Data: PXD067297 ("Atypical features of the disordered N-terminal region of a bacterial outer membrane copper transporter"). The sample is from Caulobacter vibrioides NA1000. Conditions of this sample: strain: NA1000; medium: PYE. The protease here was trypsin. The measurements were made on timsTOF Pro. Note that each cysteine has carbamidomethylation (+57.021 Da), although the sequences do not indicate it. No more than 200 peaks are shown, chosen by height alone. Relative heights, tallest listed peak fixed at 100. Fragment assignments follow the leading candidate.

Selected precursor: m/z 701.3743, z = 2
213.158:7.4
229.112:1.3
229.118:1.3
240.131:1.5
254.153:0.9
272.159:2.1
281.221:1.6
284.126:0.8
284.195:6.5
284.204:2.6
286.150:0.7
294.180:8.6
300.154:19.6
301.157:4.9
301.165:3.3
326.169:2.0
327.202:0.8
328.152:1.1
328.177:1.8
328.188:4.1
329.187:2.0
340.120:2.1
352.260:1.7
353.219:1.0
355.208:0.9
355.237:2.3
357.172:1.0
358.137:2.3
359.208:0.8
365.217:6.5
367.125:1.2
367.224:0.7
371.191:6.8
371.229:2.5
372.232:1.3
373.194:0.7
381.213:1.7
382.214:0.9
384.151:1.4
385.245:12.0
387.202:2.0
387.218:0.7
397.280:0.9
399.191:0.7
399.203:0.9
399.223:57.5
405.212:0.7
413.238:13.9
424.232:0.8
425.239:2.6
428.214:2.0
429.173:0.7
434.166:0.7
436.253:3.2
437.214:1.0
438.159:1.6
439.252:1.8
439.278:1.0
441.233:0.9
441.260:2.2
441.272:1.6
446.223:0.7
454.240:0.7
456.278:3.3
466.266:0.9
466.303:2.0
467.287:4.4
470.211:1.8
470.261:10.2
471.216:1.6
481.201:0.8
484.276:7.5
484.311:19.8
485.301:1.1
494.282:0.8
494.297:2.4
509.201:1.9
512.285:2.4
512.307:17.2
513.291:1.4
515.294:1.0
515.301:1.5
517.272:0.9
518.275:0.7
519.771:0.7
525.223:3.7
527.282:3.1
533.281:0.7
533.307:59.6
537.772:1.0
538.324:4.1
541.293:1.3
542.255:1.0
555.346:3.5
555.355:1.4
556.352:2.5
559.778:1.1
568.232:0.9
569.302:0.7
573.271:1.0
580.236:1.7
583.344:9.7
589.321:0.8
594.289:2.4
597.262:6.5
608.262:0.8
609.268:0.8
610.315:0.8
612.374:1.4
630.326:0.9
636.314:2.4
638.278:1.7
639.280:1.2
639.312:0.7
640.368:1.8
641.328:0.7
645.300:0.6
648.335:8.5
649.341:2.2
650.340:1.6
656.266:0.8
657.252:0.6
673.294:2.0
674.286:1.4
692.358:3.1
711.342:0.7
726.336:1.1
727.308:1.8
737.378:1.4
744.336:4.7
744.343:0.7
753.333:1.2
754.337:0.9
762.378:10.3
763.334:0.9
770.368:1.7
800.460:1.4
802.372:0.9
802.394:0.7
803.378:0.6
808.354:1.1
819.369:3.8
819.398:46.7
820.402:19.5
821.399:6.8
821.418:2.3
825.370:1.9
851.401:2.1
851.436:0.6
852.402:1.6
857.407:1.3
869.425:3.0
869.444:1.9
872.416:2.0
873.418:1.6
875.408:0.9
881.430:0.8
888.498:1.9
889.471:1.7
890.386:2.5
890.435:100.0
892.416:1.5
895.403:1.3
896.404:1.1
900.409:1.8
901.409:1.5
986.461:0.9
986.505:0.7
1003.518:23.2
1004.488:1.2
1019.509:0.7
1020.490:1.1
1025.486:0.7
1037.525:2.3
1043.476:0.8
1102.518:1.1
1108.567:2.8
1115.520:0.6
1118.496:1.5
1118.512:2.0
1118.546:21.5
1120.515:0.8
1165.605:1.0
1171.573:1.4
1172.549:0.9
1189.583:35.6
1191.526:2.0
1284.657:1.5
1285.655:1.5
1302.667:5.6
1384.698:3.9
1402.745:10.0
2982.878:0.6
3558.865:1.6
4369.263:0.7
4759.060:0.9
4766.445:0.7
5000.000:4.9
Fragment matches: [(294.180, "y(2)"), (365.217, "y(3)"), (436.253, "y(4)"), (533.307, "y(5)"), (648.335, "y(6)"), (762.378, "y(7)"), (819.398, "y(8)"), (890.435, "y(9)"), (1003.518, "y(10)"), (1118.546, "y(11)"), (559.778, "y(11)^2"), (1189.583, "y(12)"), (1302.667, "y(13)"), (213.158, "b(2)"), (284.195, "b(3)"), (399.223, "b(4)"), (512.307, "b(5)"), (583.344, "b(6)"), (640.368, "b(7)"), (1037.525, "b(11)"), (1108.567, "b(12)"), (630.326, "y(6)-H2O"), (802.372, "y(8)-NH3"), (872.416, "y(9)-H2O"), (1171.573, "y(12)-H2O"), (1172.549, "y(12)-NH3"), (1284.657, "y(13)-H2O"), (381.213, "b(4)-H2O"), (494.297, "b(5)-H2O"), (737.378, "b(8)-NH3"), (1019.509, "b(11)-H2O"), (1020.490, "b(11)-NH3"), (371.229, "a(4)"), (484.311, "a(5)"), (555.346, "a(6)"), (612.374, "a(7)"), (229.118, "internal-DI"), (240.131, "internal-PAA"), (284.126, "internal-DPA"), (300.154, "internal-LAD"), (358.137, "internal-AGND"), (371.191, "internal-ADIA"), (384.151, "internal-GNDP"), (387.202, "internal-PAAF"), (413.238, "internal-LADI"), (301.157, "internal-LAD isotope"), (372.232, "a(4) isotope"), (382.214, "b(4)-H2O isotope"), (556.352, "a(6) isotope"), (649.341, "y(6) isotope"), (650.340, "y(6) 2nd isotope"), (803.378, "y(8)-NH3 isotope"), (820.402, "y(8) isotope"), (821.399, "y(8) 2nd isotope"), (873.418, "y(9)-H2O isotope"), (1285.655, "y(13)-H2O isotope")]
Candidate peptides:
* VLADIAGNDPAAFK, probability 0.99
Modified residues: none; Elemental formula: C63H100N16O20; Share of listed intensity explained: 69%; Bonds covered: 12 of 13; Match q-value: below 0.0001; Protein: Large ribosomal subunit protein bL20 (rplT, B8H308); Position in protein: 94-107; Residues the ladder does not order: F13-K14